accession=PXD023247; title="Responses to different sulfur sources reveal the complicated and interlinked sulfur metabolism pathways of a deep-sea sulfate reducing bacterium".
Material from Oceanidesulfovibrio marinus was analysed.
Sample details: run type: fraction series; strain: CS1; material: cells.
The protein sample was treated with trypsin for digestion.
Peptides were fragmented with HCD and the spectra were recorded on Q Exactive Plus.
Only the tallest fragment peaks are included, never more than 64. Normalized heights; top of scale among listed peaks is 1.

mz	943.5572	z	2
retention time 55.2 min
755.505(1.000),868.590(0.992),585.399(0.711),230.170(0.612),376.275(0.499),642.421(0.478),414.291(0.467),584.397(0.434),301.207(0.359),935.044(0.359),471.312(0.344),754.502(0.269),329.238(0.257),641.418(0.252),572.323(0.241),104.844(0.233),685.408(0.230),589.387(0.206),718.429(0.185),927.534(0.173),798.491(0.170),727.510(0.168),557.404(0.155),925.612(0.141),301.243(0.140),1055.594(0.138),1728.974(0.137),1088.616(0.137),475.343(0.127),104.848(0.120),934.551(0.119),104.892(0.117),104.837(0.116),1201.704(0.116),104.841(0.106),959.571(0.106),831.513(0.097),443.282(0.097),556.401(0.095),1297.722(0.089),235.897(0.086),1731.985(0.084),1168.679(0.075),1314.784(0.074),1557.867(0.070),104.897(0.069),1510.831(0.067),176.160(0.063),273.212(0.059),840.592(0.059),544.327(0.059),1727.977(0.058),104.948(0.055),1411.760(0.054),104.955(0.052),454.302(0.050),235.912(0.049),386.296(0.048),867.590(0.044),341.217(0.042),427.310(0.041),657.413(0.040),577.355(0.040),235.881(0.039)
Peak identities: intact tag (230.170), a1 (301.243), b1 (329.238), y1 (376.275), b2 (443.282), y2 (475.343), a3 (544.327), b3 (572.323), y3 (589.387), a4 (657.413), b4 (685.408), y4 (718.429), b5 (798.491), y5 (831.513), b6 (927.534), p-H2O²⁺ (934.551), p-NH3²⁺ (935.044), y6 (959.571), b7 (1055.594), y7 (1088.616), b8 (1168.679), y8 (1201.704), b9 (1297.722), y9 (1314.784), b10 (1411.760), b11 (1510.831), y11 (1557.867)
Proposed sequence: [TMT6plex]-VNELLEQIENVK[TMT6plex], probability 0.99
Modifications: a TMT 6/10/11-plex tag on the N-terminus and a TMT 6/10/11-plex tag on K12; Explained intensity: 37%; Backbone bonds with an ion: 11 of 11; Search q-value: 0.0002; Protein match: Uncharacterized protein (DQK91_02315, A0A6P1ZLU3); Protein positions: 170-181; Taxon: Oceanidesulfovibrio marinus; Measured neutral mass: 1885.100 Da